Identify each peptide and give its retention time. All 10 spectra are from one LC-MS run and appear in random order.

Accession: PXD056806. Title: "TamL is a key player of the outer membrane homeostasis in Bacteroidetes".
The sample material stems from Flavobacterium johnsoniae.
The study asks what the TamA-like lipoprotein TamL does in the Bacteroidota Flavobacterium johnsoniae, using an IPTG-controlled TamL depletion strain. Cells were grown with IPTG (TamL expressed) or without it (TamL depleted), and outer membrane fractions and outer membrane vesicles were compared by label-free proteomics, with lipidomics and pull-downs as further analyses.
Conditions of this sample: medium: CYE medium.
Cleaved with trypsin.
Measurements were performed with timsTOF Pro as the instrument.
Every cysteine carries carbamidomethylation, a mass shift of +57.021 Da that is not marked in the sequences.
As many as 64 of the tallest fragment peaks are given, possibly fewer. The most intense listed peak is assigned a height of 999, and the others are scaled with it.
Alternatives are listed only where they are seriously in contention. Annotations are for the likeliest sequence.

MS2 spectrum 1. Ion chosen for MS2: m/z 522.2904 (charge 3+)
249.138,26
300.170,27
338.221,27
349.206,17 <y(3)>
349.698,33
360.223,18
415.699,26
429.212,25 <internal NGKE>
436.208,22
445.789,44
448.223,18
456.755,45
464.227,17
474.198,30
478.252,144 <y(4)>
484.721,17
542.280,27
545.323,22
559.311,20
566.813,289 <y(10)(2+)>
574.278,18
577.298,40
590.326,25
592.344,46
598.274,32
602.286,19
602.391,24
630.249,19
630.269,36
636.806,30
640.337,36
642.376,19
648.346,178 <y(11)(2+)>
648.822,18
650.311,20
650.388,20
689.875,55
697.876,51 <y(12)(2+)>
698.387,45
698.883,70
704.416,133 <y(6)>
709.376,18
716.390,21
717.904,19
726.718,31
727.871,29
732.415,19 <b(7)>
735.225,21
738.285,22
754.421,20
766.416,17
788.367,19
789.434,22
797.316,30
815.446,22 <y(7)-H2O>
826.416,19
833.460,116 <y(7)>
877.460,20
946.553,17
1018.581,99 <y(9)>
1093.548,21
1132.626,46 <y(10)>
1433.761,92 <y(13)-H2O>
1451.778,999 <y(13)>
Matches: {"IGVYNGKELLETTK": 0.99}
RT: 49.4 min

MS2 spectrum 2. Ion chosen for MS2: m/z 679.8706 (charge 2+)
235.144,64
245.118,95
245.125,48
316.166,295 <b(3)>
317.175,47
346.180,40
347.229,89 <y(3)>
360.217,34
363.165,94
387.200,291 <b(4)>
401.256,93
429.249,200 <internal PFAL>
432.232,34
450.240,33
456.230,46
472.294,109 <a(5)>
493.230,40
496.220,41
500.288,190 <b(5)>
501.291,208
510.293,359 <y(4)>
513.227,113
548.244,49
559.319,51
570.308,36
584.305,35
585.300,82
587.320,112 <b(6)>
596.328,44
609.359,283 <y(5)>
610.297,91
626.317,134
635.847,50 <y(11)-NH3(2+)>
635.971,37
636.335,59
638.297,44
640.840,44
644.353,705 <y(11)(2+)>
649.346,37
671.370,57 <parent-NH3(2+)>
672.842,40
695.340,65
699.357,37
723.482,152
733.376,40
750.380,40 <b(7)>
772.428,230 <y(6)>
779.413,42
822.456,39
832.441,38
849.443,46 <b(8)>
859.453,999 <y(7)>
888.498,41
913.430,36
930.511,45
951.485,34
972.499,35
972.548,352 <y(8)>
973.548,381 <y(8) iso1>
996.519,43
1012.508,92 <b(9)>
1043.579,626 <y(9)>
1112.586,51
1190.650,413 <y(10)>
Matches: {"APFALSYVYVTK": 0.99}
RT: 72.1 min

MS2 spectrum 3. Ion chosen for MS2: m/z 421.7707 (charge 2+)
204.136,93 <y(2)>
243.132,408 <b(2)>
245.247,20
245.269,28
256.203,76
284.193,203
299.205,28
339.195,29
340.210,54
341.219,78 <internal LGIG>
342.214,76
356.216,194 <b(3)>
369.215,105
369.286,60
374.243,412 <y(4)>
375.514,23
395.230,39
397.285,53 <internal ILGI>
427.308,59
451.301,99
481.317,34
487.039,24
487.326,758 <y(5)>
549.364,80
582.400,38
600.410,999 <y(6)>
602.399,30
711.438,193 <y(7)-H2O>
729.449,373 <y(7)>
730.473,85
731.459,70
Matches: {"LEILGIGK": 0.99}
RT: 64.0 min

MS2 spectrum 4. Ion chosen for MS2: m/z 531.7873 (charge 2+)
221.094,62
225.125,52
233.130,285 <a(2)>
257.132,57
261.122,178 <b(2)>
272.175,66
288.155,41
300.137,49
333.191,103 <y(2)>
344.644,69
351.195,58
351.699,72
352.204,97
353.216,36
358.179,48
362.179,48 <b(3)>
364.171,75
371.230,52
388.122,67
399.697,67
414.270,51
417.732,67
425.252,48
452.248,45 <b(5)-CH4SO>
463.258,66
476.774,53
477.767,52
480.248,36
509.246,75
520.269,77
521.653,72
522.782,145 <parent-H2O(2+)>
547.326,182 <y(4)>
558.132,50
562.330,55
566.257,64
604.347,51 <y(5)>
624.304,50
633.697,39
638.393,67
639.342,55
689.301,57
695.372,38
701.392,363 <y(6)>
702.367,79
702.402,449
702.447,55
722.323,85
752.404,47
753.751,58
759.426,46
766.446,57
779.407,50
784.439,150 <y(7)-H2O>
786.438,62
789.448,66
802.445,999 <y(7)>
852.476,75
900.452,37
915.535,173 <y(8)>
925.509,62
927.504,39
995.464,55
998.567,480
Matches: {"M[Oxidation]LTPGTLWK": 0.99}
RT: 60.8 min

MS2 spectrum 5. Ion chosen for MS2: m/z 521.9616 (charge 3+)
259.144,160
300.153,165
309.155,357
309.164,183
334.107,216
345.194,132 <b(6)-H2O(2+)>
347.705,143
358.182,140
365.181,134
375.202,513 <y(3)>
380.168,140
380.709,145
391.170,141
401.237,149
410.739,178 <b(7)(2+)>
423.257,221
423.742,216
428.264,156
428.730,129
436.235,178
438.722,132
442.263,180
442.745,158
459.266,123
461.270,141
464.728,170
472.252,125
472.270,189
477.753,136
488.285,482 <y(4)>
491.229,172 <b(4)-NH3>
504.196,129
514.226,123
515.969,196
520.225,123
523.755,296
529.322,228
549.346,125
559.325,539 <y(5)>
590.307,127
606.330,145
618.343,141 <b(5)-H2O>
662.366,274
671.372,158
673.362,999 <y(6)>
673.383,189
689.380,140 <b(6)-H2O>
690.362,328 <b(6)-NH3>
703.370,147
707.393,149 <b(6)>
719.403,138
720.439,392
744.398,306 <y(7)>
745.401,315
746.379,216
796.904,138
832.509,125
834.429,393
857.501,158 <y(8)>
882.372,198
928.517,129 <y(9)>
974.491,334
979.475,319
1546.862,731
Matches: {"QHIEKAIANALEAR": 0.99}
RT: 46.3 min

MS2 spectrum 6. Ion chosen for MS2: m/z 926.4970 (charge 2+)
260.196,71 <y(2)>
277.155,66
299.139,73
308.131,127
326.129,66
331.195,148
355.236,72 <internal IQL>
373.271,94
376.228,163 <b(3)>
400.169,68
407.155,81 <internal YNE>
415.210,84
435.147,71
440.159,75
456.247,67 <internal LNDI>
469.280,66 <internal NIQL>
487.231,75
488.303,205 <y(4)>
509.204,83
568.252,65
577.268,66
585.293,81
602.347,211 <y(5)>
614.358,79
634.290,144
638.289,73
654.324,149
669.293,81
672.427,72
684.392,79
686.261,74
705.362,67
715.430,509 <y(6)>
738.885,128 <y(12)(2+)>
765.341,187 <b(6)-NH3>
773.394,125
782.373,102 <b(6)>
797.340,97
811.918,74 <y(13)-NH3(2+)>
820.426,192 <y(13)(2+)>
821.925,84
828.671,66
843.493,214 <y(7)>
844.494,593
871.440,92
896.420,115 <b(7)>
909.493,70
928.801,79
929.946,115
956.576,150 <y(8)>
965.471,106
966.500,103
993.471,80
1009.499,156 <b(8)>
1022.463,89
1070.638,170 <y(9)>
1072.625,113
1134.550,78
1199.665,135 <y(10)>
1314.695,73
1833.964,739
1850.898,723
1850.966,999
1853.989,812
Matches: {"LVYYNENIQLNDILK": 0.99}
RT: 75.3 min

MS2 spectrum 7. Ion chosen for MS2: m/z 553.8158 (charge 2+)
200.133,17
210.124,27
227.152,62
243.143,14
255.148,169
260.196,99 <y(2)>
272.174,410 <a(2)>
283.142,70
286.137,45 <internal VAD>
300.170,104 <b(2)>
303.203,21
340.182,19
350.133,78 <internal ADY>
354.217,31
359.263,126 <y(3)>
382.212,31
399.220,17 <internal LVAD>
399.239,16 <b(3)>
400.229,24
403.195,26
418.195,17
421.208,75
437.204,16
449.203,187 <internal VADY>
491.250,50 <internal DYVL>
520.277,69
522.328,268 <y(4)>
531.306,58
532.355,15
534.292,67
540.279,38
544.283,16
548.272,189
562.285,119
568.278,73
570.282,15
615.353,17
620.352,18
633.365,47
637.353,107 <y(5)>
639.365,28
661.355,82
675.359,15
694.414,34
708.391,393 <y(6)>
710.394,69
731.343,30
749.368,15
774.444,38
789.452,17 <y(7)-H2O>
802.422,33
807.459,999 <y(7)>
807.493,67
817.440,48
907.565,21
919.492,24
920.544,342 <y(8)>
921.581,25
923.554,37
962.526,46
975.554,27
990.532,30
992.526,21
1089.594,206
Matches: {"WLVADYVLK": 0.99}
RT: 74.2 min

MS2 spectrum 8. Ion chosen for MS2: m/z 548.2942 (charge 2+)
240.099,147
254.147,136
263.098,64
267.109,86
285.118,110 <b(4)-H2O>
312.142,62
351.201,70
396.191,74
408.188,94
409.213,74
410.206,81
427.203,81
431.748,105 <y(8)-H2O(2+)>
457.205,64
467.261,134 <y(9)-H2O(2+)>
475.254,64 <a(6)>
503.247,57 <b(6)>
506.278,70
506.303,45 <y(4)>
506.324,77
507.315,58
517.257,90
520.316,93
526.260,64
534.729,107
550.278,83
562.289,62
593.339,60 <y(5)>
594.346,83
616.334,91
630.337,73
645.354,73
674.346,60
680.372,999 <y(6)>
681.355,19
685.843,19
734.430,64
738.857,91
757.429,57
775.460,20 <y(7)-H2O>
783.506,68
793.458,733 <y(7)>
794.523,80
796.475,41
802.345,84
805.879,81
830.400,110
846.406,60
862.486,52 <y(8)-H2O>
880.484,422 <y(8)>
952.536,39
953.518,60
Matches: {"GSASLSSLFAR": 0.99}
RT: 63.4 min

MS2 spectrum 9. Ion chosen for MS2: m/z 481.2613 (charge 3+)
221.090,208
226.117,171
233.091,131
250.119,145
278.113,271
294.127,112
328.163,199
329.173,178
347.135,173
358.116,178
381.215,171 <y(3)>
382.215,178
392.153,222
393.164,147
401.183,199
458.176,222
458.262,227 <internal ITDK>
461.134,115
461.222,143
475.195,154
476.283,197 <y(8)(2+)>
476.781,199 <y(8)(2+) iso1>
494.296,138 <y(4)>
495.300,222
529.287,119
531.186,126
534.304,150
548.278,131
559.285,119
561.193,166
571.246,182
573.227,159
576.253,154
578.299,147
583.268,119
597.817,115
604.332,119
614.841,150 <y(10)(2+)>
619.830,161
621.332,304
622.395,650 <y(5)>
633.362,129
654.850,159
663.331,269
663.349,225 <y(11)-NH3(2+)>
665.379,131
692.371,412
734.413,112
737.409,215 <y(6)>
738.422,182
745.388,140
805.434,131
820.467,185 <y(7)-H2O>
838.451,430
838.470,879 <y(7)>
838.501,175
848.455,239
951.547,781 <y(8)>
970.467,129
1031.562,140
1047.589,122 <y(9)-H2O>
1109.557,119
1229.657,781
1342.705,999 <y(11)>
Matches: {"VNYNITDKIYAK": 0.99}
RT: 43.4 min

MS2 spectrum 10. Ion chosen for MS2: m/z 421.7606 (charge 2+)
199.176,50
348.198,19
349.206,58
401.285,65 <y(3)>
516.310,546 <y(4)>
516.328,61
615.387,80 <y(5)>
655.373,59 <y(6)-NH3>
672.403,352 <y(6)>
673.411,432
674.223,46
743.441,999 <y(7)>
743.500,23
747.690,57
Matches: {"VAGVDIIR": 0.99}
RT: 43.5 min